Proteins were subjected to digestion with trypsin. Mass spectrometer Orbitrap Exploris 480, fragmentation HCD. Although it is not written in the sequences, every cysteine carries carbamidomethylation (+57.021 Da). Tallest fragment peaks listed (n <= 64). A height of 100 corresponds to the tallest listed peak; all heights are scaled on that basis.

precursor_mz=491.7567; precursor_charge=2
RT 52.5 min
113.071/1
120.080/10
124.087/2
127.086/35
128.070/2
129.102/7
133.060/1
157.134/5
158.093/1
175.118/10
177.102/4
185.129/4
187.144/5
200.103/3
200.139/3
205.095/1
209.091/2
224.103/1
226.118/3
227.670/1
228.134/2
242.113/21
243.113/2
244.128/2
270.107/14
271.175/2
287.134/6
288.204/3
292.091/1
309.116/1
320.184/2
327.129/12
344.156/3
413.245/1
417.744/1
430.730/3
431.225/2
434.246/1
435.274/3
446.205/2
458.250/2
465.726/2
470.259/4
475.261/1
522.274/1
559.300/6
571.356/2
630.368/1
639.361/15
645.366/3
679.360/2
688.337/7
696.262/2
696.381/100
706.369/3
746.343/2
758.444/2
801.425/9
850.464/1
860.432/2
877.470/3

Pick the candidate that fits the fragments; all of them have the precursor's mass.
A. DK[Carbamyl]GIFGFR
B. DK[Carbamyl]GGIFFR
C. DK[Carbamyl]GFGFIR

C
Count of matched b and y ions: 7 for A, 7 for B and 9 for C.

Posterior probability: 90%
Fragment annotation: 175.12 y1, 288.20 y2, 435.27 y3, 639.36 y5, 320.18 y5²⁺, 696.38 y6, 434.25 y7²⁺, 287.13 b2, 344.16 b3, 158.09 y1-NH3, 271.18 y2-NH3, 475.26 y4-NH3, 679.36 y6-NH3, 850.46 y7-NH3, 270.11 b2-NH3, 327.13 b3-NH3, 177.10 int(GF-CO), 205.10 int(GF), 120.08 immonium F